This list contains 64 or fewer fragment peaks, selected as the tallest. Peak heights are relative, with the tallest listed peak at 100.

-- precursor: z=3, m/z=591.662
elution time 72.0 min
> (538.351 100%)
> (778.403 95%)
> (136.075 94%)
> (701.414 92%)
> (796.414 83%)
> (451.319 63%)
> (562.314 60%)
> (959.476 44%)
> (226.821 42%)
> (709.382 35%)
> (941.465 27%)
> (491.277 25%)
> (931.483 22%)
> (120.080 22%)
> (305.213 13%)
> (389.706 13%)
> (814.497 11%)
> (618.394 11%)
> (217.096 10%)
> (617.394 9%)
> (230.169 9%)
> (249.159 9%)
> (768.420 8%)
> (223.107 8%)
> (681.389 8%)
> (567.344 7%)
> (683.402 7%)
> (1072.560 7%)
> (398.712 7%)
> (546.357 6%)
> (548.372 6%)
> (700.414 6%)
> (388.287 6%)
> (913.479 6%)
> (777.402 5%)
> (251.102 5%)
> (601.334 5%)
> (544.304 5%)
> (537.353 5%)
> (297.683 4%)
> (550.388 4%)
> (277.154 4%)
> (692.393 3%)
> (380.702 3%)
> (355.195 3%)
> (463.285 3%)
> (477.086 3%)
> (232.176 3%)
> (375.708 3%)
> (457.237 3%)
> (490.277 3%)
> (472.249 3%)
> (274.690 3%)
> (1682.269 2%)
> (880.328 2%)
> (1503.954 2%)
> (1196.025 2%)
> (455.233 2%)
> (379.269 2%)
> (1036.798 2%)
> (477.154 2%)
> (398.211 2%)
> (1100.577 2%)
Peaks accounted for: 451.319 y1 +K[TMTpro], 538.351 y2 +S, 701.414 y3 +Y, 814.497 y4 +I, 491.277 b2 +[TMTpro]-GE, 562.314 b3 +A, 709.382 b4 +F, 796.414 b5 +S, 959.476 b6 +Y, 1072.560 b7 +I, 683.402 y3-H2O, 544.304 b3-H2O, 778.403 b5-H2O, 941.465 b6-H2O, 463.285 a2, 681.389 a4, 768.420 a5, 931.483 a6, 223.107 int SY-CO, 249.159 int YI-CO, 251.102 int SY, 277.154 int YI, 120.080 Imm-F, 136.075 Imm-Y, 305.213 cleaved tag
Ranking:
#1 [TMTpro]-GEAFSYIYSK[TMTpro], 0.99
Modifications: a TMTpro tag on the N-terminus and a TMTpro tag on K10; Formula: C71[13C]14H127N13[15N]4O23; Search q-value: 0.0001; Neutral mass: 1771.964 Da

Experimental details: The enzyme used for digestion was trypsin. Instrument | Orbitrap Fusion Lumos.